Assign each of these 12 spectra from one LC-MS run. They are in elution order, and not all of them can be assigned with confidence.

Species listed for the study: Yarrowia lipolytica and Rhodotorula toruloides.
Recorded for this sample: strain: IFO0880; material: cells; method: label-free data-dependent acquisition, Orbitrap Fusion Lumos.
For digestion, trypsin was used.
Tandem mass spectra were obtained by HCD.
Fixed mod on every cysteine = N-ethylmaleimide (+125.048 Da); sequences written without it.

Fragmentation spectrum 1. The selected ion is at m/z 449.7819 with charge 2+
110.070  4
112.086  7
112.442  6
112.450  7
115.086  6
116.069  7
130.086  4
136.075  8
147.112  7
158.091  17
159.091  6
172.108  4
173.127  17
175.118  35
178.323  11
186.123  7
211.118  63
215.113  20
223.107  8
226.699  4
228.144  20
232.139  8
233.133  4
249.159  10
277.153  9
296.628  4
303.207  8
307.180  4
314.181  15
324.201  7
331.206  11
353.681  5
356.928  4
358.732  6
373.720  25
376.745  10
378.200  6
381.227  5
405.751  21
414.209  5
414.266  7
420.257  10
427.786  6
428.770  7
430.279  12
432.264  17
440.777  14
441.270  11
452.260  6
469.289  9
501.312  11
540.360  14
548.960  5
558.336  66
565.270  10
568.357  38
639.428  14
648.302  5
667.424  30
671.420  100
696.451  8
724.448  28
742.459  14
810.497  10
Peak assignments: immonium R-NH3 at 112.086; y1-NH3 at 158.091; y1 at 175.118; b2-NH3 at 211.118; y2-NH3 at 215.113; b2 at 228.144; y2 at 232.139; y3-NH3 at 314.181; b3-NH3 at 324.201; y3 at 331.206; b4-NH3 at 381.227; y8-NH3 2+ at 405.751; y8 2+ at 414.266; y4 at 430.279; precursor-H2O 2+ at 440.777; precursor-NH3 2+ at 441.270; b5-NH3 at 452.260; b5 at 469.289; y5 at 501.312; a6 at 540.360; y6 at 558.336; b6 at 568.357; a7 at 639.428; b7 at 667.424; y7 at 671.420; a8 at 696.451; b8 at 724.448; y8-NH3 at 810.497
Top candidate: ARLGAVVGR, 0.99

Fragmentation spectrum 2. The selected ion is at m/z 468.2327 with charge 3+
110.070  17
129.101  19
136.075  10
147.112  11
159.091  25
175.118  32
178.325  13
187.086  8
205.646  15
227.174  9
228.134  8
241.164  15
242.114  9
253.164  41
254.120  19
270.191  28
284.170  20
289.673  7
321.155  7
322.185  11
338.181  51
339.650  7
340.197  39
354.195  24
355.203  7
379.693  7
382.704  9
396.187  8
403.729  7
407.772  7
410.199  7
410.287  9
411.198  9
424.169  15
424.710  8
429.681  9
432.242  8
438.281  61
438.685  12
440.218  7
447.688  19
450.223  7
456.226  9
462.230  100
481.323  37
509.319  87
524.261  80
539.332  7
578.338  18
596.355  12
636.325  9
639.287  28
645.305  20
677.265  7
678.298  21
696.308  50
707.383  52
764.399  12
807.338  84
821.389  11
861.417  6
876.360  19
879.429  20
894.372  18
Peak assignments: no ion series assigned
Top candidate: unidentified

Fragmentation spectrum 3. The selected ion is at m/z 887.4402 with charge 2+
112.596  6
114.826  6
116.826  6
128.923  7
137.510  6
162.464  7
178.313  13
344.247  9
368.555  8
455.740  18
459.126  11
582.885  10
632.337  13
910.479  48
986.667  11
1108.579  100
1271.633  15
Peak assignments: y10 2+ at 455.740; y10 at 910.479; y12 at 1108.579; y13 at 1271.633
Top candidate: LSSGASYPTPPASAPGSAR, 0.60

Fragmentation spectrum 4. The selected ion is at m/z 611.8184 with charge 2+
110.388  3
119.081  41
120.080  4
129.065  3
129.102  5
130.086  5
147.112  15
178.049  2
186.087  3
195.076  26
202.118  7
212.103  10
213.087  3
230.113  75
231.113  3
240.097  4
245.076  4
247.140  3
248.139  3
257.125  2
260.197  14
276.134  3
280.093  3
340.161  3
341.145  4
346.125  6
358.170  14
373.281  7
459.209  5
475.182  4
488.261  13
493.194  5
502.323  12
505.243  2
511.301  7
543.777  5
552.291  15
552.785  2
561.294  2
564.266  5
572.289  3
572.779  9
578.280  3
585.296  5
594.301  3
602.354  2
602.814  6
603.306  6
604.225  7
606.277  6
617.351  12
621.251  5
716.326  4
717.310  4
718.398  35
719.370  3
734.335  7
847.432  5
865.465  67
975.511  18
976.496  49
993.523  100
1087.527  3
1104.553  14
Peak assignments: no ion series assigned
Top candidate: not identified

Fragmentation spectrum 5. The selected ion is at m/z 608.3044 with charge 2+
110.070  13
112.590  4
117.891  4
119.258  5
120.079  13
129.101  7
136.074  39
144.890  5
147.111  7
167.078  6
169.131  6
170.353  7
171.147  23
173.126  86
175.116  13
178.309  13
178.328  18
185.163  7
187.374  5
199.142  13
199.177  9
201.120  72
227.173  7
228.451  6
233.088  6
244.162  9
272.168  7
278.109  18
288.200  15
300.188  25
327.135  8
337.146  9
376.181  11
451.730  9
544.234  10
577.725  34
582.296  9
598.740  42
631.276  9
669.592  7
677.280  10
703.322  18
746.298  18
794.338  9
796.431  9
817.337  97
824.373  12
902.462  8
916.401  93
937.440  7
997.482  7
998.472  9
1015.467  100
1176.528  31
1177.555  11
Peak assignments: a2 at 173.126; y1 at 175.116; b2 at 201.120; y2 at 288.200; b3 at 300.188; y4 at 631.276; y5 at 746.298; y6 at 817.337; y7 at 916.401; y8 at 1015.467
Top candidate: TVVVADCDLR, 0.95

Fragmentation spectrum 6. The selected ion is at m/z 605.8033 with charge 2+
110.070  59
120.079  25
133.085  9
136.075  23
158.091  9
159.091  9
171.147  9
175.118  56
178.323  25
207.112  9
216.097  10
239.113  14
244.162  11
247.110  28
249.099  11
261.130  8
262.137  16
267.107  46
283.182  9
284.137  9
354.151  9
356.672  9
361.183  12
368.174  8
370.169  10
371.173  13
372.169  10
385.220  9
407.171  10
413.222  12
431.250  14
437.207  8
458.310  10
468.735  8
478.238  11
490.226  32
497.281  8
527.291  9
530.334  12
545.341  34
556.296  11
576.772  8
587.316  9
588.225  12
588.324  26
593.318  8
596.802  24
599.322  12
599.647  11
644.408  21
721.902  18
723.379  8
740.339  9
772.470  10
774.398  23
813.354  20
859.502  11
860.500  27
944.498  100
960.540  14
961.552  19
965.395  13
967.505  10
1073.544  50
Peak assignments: immonium H at 110.070; immonium F at 120.079; immonium Y at 136.075; y1-NH3 at 158.091; y1 at 175.118; a2 at 239.113; b2-H2O at 249.099; b2 at 267.107; b4 at 437.207; y4 at 556.296; precursor-H2O 2+ at 596.802; y6 at 774.398; y8 at 944.498; y9 at 1073.544
Top candidate: HEGLAFYFAR, 0.75
Probably mixed in: FSHVMHLTSQVSGLLR, 3+, precursor 604.66. Ions: b3 at 372.169; y4 at 458.310; y5 at 545.341; y6 at 644.408; y7 at 772.470; y8 at 859.502

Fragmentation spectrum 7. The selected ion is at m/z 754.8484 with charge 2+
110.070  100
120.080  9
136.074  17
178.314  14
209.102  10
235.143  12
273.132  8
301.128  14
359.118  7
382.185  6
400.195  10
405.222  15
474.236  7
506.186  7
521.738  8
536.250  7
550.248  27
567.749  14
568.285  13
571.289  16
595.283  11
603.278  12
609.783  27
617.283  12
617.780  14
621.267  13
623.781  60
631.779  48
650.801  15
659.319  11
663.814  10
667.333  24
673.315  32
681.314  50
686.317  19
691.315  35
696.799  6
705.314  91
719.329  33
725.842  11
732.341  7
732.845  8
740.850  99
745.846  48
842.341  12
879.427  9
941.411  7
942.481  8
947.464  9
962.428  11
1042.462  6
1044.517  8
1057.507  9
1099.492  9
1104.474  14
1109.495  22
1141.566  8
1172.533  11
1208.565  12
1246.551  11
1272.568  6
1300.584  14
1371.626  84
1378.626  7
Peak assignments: no ion series assigned
Top candidate: no peptide assigned

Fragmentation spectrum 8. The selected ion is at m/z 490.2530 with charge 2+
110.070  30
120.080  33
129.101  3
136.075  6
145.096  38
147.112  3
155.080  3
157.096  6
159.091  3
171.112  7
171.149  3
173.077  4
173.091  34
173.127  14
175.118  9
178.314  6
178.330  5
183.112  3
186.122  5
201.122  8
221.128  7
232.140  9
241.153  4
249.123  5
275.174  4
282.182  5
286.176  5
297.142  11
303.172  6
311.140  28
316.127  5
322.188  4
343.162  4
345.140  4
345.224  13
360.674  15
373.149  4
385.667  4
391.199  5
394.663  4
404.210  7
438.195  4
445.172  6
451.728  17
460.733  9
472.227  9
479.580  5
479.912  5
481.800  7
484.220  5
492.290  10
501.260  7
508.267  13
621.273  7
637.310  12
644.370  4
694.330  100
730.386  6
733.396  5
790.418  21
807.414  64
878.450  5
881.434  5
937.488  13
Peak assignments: no ion series assigned
Top candidate: none found

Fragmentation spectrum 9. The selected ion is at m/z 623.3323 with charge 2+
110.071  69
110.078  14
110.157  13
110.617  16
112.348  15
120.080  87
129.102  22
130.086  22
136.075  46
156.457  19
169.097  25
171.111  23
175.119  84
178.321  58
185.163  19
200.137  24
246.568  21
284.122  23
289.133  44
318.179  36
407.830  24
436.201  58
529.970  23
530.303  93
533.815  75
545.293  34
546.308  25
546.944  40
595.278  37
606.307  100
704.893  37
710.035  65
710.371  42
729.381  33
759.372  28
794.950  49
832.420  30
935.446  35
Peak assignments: no ion series assigned
Top candidate: unknown

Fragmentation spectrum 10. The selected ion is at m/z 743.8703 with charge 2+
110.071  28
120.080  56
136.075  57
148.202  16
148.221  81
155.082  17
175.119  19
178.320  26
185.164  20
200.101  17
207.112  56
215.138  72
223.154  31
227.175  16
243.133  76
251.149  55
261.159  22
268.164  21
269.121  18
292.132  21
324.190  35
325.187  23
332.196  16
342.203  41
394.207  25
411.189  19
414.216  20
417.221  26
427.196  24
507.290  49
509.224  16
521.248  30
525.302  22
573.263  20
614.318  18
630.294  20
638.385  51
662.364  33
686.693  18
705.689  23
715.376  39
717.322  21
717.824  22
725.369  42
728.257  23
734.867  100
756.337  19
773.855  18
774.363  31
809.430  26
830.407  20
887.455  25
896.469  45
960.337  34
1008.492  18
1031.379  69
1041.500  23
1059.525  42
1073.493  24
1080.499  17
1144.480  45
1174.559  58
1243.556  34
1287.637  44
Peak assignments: no ion series assigned
Top candidate: unidentified

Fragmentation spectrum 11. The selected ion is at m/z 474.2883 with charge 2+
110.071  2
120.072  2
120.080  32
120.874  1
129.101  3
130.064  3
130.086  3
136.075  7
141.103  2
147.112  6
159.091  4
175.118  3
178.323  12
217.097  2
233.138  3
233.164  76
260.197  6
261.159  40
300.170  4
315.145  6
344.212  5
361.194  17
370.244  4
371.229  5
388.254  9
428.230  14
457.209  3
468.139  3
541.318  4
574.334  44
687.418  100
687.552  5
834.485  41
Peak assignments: immonium F at 120.080; y1-H2O at 129.101; y1-NH3 at 130.086; y1 at 147.112; immonium W at 159.091; a2 at 233.164; y2 at 260.197; b2 at 261.159; IW internal at 300.170; WQ internal at 315.145; y5 2+ at 344.212; y3-H2O at 370.244; y3-NH3 at 371.229; y3 at 388.254; IWQ internal at 428.230; y4 at 574.334; y5 at 687.418; y6 at 834.485
Top candidate: LFIWQLK, 0.98

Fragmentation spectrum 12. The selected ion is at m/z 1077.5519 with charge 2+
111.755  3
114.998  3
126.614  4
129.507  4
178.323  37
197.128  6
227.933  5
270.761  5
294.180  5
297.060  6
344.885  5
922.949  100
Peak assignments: b2 at 197.128; y2 at 294.180; y16 2+ at 922.949
Top candidate: VPLPPVESTYTSPYLDTFK, 0.60